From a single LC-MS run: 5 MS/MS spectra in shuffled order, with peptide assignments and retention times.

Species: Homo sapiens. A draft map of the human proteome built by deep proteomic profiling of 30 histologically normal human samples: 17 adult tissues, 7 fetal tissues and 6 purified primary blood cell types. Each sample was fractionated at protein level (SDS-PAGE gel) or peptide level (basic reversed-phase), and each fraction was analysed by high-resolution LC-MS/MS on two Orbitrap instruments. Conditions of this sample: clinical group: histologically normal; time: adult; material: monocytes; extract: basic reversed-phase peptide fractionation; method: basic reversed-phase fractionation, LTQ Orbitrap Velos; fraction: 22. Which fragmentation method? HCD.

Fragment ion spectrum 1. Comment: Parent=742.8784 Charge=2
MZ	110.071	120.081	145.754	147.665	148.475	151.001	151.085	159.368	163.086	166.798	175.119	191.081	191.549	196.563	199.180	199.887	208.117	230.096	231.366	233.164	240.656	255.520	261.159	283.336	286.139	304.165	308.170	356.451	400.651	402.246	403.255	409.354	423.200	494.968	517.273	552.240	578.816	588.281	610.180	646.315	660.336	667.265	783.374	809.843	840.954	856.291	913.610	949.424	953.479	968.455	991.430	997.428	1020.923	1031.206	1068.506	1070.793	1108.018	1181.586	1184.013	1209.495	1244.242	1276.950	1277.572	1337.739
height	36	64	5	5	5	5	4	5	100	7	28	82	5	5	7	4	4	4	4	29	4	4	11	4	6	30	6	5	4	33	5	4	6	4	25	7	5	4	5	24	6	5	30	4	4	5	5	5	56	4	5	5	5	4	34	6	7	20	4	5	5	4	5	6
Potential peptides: {"(+43.01)-FLLDGLHEDLNR": 0.99}
Fragment matches:
175.12: y1
402.25: y3
517.27: y4
646.32: y5
783.37: y6
953.48: y8
1068.51: y9
1181.59: y10
191.08: b1
304.17: b2
163.09: a1
286.14: int(LDG)
308.17: int(GLH)
423.20: int(DGLH)
110.07: imm. H
120.08: imm. F
tR = 64.8 min

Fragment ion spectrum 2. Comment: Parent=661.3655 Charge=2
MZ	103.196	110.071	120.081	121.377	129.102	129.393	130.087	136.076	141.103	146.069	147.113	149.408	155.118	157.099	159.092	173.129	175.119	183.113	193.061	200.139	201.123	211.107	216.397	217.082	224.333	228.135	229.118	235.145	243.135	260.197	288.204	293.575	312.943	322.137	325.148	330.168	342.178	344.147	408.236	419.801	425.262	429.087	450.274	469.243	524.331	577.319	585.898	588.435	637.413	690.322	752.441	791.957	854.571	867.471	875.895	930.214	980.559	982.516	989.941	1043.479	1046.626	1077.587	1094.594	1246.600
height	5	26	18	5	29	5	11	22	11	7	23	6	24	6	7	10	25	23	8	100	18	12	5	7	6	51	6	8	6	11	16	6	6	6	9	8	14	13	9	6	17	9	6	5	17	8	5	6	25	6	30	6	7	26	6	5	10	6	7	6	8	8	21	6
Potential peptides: {"NLNLDDIVHIR": 0.99}
Fragment matches:
175.12: y1
288.20: y2
425.26: y3
524.33: y4
637.41: y5
752.44: y6
867.47: y7
980.56: y8
1094.59: y9
228.14: b2
342.18: b3
408.24: y3-NH3
211.11: b2-NH3
325.15: b3-NH3
200.14: a2
201.12: int(LD-CO)
229.12: int(LD)
344.15: int(LDD)
110.07: imm. H
tR = 47.8 min

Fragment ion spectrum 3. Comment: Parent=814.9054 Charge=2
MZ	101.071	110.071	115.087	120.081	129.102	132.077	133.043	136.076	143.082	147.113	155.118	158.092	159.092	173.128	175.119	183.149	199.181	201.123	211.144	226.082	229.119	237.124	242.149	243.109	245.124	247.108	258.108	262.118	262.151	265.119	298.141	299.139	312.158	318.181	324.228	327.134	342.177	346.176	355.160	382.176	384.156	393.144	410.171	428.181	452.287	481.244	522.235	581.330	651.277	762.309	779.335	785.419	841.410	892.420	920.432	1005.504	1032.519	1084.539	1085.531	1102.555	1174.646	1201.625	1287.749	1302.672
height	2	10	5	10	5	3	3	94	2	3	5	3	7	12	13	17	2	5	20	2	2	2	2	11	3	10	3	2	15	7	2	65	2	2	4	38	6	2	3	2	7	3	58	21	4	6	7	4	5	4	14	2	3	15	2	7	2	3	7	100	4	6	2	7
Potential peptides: {"YYTVPLIQEMESR": 0.99}
Fragment matches:
175.12: y1
262.15: y2
522.24: y4
651.28: y5
779.34: y6
892.42: y7
1005.50: y8
1102.56: y9
1201.63: y10
1302.67: y11
327.13: b2
428.18: b3
158.09: y1-NH3
245.12: y2-NH3
762.31: y6-NH3
1084.54: y9-H2O
1085.53: y9-NH3
410.17: b3-H2O
299.14: a2
173.13: int(TV-CO)
183.15: int(PL-CO)
201.12: int(TV)
211.14: int(PL)
237.12: int(YT-CO)
242.15: int(IQ)
247.11: int(YT-H2O)
258.11: int(QE)
265.12: int(YT)
324.23: int(PLI)
452.29: int(PLIQ)
581.33: int(PLIQE)
101.07: imm. Q
136.08: imm. Y
tR = 59.3 min

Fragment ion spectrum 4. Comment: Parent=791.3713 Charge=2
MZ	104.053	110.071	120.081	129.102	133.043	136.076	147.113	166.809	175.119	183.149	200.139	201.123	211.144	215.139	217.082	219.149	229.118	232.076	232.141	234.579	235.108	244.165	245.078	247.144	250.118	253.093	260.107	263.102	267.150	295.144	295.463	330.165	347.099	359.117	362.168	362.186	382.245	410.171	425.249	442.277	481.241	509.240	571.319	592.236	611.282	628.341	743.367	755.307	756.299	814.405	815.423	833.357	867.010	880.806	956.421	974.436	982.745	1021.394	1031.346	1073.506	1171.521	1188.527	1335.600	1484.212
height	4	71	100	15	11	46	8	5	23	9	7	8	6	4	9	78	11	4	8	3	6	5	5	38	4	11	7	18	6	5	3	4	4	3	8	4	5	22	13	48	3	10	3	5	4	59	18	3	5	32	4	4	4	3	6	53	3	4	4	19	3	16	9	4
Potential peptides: {"VFFDVC(+57.02)ADGEPLGR": 0.99}
Fragment matches:
175.12: y1
232.14: y2
442.28: y4
571.32: y5
628.34: y6
743.37: y7
814.41: y8
974.44: y9
1073.51: y10
1188.53: y11
1335.60: y12
247.14: b2
509.24: b4
425.25: y4-NH3
956.42: y9-H2O
219.15: a2
481.24: a4
183.15: int(PL-CO)
211.14: int(PL)
232.08: int(C(+57.02)A)
235.11: int(FD-CO)
260.11: int(VC(+57.02))
263.10: int(FD)
267.15: int(FF-CO)
295.14: int(FF)
347.10: int(C(+57.02)AD)
362.17: int(FDV)
410.17: int(FFD)
120.08: imm. F
133.04: imm. C(cam)
tR = 49.8 min

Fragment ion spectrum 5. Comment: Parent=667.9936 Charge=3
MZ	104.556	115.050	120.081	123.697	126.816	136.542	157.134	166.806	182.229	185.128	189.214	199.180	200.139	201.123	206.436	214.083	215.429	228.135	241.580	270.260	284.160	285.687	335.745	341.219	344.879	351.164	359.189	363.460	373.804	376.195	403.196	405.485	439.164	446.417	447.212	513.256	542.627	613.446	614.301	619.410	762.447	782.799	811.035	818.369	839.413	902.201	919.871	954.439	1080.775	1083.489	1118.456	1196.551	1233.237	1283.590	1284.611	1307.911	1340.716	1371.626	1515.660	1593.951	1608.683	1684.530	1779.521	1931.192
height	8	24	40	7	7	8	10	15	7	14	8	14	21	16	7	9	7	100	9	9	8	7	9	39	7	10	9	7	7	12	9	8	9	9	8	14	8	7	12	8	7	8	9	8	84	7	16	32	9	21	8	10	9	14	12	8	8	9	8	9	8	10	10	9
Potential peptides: {"(+43.01)-ALLSSGFSLEDPQTHSNR": 0.99}
Fragment matches:
376.20: y3
513.26: y4
614.30: y5
839.41: y7
954.44: y8
1083.49: y9
1283.59: y11
115.05: b1
228.14: b2
341.22: b3
200.14: a2
201.12: int(LS)
120.08: imm. F
tR = 54.2 min